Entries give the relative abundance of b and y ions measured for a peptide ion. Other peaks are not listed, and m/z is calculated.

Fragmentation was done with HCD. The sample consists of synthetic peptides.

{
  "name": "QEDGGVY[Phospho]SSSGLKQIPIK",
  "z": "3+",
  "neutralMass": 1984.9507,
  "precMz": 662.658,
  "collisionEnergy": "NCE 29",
  "mz": [147.113,258.108,260.197,357.250,448.800,470.334,492.316,535.832,579.348,598.392,700.863,726.487,750.397,778.908,807.419,839.571,864.932,896.593,920.430,929.453,983.625,1070.657,1157.689],
  "ab": [15,9,2,38,4,6,5,7,21,5,100,8,24,35,38,3,34,5,5,4,5,3,2],
  "ann": ["y(1)","b(2)","y(2)","y(3)","y(8) 2+","y(4)","y(9) 2+","y(10) 2+","y(11) 2+","y(5)","y(12) 2+","y(6)","y(13) 2+","y(14) 2+","y(15) 2+","y(7)","y(16) 2+","y(8)","b(17) 2+","y(17) 2+","y(9)","y(10)","y(11)"]
}

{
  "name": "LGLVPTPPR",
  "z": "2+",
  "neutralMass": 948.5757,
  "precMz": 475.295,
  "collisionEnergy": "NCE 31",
  "mz": [171.113,175.119,284.166,284.197,333.700,369.224,383.265,470.272,567.325,666.393,836.499],
  "ab": [6,2,10,37,1,8,3,3,100,6,3],
  "ann": ["b(2)","y(1)","y(5) 2+","b(3)","y(6) 2+","y(3)","b(4)","y(4)","y(5)","y(6)","y(8)"]
}

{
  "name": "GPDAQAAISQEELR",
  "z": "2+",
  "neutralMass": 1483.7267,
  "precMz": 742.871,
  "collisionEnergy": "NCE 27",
  "mz": [155.081,175.119,270.108,288.203,341.146,417.246,469.204,540.241,546.288,572.801,608.320,611.278,674.347,714.360,724.362,761.379,811.394,874.463,939.453,945.500,1016.537,1144.596,1197.538,1215.633,1330.660],
  "ab": [11,10,49,14,48,9,33,26,11,2,3,21,15,5,21,100,3,56,1,80,87,33,1,10,7],
  "ann": ["b(2)","y(1)","b(3)","y(2)","b(4)","y(3)","b(5)","b(6)","y(4)","y(10) 2+","y(11) 2+","b(7)","y(5)","y(13) 2+","b(8)","y(6)","b(9)","y(7)","b(10)","y(8)","y(9)","y(10)","b(12)","y(11)","y(12)"]
}

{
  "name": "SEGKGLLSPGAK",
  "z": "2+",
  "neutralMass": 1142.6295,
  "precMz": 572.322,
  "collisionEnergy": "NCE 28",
  "mz": [147.113,217.082,218.150,274.103,275.171,372.224,402.198,435.774,459.256,463.751,464.285,528.806,685.424,742.446,772.420,870.541,926.494,927.562,997.531],
  "ab": [13,19,6,6,5,56,8,15,30,2,88,8,19,100,13,4,4,25,8],
  "ann": ["y(1)","b(2)","y(2)","b(3)","y(3)","y(4)","b(4)","y(9) 2+","y(5)","b(10) 2+","y(10) 2+","y(11) 2+","y(7)","y(8)","b(8)","y(9)","b(10)","y(10)","b(11)"]
}

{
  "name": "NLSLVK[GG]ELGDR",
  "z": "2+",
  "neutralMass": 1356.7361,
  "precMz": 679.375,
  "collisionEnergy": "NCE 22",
  "mz": [175.119,228.134,290.146,315.166,347.167,428.250,460.251,465.754,522.296,527.319,565.812,589.294,622.354,769.457,831.432,898.499,930.500,1011.583,1043.584,1068.605,1130.616,1183.632],
  "ab": [10,51,14,13,45,14,19,5,8,29,100,33,47,18,71,12,60,32,38,11,85,8],
  "ann": ["y(1)","b(2)","y(2)","b(3)","y(3)","b(4)","y(4)","y(7) 2+","y(8) 2+","b(5)","y(9) 2+","y(5)","y(10) 2+","b(6)","y(6)","b(7)","y(7)","b(8)","y(8)","b(9)","y(9)","b(10)"]
}

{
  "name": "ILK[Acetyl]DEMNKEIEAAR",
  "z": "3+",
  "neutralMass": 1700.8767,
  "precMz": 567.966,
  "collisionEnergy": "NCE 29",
  "mz": [175.119,227.175,246.156,317.193,397.281,408.732,446.236,465.754,531.274,559.320,572.289,595.795,653.309,688.362,738.362,772.391,794.904,816.457,886.434,930.500,1061.541,1305.610],
  "ab": [5,11,2,8,6,3,16,1,5,16,1,7,30,15,100,1,47,5,2,5,4,3],
  "ann": ["y(1)","b(2)","y(2)","y(3)","b(3)","y(7) 2+","y(4)","y(8) 2+","y(9) 2+","y(5)","b(9) 2+","y(10) 2+","y(11) 2+","y(6)","y(12) 2+","b(6)","y(13) 2+","y(7)","b(7)","y(8)","y(9)","y(11)"]
}

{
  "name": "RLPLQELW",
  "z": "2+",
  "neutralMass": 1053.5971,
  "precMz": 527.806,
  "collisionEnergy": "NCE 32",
  "mz": [205.097,270.192,304.698,318.181,369.219,480.329,608.388,737.430,850.515],
  "ab": [41,10,8,13,7,21,23,100,48],
  "ann": ["y(1)","b(2)","b(5) 2+","y(2)","b(6) 2+","b(4)","b(5)","b(6)","b(7)"]
}